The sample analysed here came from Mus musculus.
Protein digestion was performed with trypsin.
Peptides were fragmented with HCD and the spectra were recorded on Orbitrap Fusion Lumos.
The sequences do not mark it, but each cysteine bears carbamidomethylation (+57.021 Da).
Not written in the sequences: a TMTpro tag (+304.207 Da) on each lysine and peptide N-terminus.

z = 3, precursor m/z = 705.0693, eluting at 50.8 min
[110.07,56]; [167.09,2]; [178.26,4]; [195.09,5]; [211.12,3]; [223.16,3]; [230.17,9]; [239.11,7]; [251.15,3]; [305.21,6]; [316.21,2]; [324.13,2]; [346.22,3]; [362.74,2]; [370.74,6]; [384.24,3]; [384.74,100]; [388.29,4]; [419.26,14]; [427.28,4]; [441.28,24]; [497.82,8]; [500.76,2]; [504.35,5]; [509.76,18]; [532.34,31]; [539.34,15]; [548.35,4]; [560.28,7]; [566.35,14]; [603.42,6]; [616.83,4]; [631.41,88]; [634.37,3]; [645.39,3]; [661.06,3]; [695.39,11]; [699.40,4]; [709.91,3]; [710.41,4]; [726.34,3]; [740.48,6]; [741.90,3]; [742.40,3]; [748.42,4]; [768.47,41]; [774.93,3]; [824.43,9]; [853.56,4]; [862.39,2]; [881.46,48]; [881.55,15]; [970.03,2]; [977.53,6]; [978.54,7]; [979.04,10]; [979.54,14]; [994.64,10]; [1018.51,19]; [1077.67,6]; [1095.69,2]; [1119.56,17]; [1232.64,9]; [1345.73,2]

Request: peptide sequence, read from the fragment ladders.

Precursor (3+) at m/z 705.0693: neutral mass 2112.186 Da.

y ladder as read from the C-terminus, with water plus a proton (19.018) as the base:
y2 566.35: +547.33 = maybe D + K(+304.21); order not shown
y3 695.39: +129.04 = E
y4 824.43: +129.04 = E
y5 881.46: +57.03 = G
y6 1018.51: +137.05 = H
y7 1119.56: +101.05 = T
y8 1232.64: +113.08 = L/I
y9 1345.73: +113.09 = L/I
MH+ exceeds the last y ion by 767.46, corresponding to a stretch that the mass alone does not identify

Take a proton (1.007) as the start and read the b series from the N-terminus:
b1 419.26: +418.25 = N with the terminal +304.21
b2 532.34: +113.08 = L/I
b3 631.41: +99.07 = V
b4 768.47: +137.06 = H
b5 881.55: +113.08 = L/I
b6 994.64: +113.09 = L/I
b7 1095.69: +101.05 = T

These steps get as far as NLVHLLTHGEE(547.33 Da), leaving the gaps open. Mass does not tell L from I, so L stands for either.

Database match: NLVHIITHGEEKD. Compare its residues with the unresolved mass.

547.33 = K(tmtpro)D (calculated 547.329)
Calculated mass 2112.182 Da; observed 2112.186 Da.

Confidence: very high
Assignments:
ion	m/z
H immonium	110.07
internal HG-28	167.09
internal HG	195.09
internal TH-28	211.12
internal HI-28	223.16
internal TH	239.11
internal HI	251.15
cleaved tag	305.21
internal HGE	324.13
b4^2	384.74
b1	419.26
b5^2	441.28
b6^2	497.82
y6-18^2	500.76
a2	504.35
y6^2	509.76
b2	532.34
b7-18^2	539.34
b7^2	548.35
y7^2	560.28
y2	566.35
a3	603.42
y8^2	616.83
b3	631.41
b9^2	645.39
y3	695.39
precursor-17^3	699.40
b10^2	709.91
b10^2+i	710.41
a4	740.48
y10^2	741.90
y10^2+i	742.40
internal GEEK	748.42
b4	768.47
y4	824.43
a5	853.56
y5	881.46
b5	881.55
b6	994.64
y6	1018.51
b7-18	1077.67
b7	1095.69
y7	1119.56
y8	1232.64
y9	1345.73